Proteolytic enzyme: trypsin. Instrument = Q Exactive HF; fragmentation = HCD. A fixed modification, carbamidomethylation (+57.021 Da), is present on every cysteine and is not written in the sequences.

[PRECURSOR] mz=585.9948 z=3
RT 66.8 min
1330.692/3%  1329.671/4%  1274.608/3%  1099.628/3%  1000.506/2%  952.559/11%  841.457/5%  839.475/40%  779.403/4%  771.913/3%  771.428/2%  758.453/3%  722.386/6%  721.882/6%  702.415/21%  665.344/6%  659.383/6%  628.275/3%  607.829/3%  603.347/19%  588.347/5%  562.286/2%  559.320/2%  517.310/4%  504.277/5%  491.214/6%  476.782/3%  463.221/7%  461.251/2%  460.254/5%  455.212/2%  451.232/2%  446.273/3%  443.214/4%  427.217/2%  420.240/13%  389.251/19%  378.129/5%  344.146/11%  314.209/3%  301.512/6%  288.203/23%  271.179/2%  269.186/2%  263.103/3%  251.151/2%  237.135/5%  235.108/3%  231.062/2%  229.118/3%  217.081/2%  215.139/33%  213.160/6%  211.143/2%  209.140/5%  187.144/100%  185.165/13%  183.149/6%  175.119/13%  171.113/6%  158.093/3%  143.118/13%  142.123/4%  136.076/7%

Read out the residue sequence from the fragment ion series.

Precursor m/z = 585.9948, charge = 3+, neutral mass = 1754.963 Da.

y ladder, read from the C-terminal end, beginning with water plus a proton (19.018):
y1 175.119: +156.101 = R
y2 288.203: +113.084 = L/I
y3 389.251: +101.048 = T
y4 504.277: +115.026 = D
y5 603.347: +99.070 = V
y6 702.415: +99.068 = V
y7 839.475: +137.060 = H
y8 952.559: +113.084 = L/I
y9 1099.628: +147.069 = F
y11 1329.671: +230.043 = maybe D + D
The whole peptide (MH+) lies 426.30 above the last y ion, matching a gap (residues unknown)

From the N-terminus, the b series, with one proton (1.007) as its origin:
b2 215.139: +214.132 = a gap that may be L/I + T (this step gives no order)
b3 314.209: +99.070 = V

Across the two ladders, b 314.209 to the complement of y 1329.671: 113.10 = L/I

These singly charged ions give only part of the sequence: {214.132}VL{230.043}FLHVVDTLR. L = Leu or Ile.

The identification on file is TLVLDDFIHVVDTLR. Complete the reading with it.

- TL: calculated 214.132, observed 214.132
- DD: calculated 230.054, observed 230.043
Peptide mass: 1754.957 Da (calculated).

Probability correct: 99%
Matched peaks: 158.093: y1-NH3 | 175.119: y1 | 185.165: LV-CO internal | 187.144: a2 | 209.140: HV-CO internal | 213.160: LV internal | 215.139: b2 | 217.081: DT internal | 229.118: LD internal | 231.062: DD internal | 235.108: DF-CO internal | 237.135: HV internal | 251.151: IH internal | 263.103: DF internal | 271.179: y2-NH3 | 288.203: y2 | 314.209: b3 | 344.146: LDD internal | 378.129: DDF internal | 389.251: y3 | 420.240: y7²⁺ | 443.214: VLDD internal | 451.232: HVVD internal | 476.782: y8²⁺ | 491.214: LDDF internal | 504.277: y4 | 603.347: y5 | 607.829: y10²⁺ | 665.344: y11²⁺ | 702.415: y6 | 721.882: y12²⁺ | 722.386: y12²⁺ M+1 | 839.475: y7 | 952.559: y8 | 1099.628: y9 | 1329.671: y11
Probable second peptide in the scan: SAGFENIPAIVAAAASLR (3+, m/z 586.66): 446.273: y4 | 517.310: y5 | 588.347: y6 | 659.383: y7 | 758.453: y8 | 1000.506: b10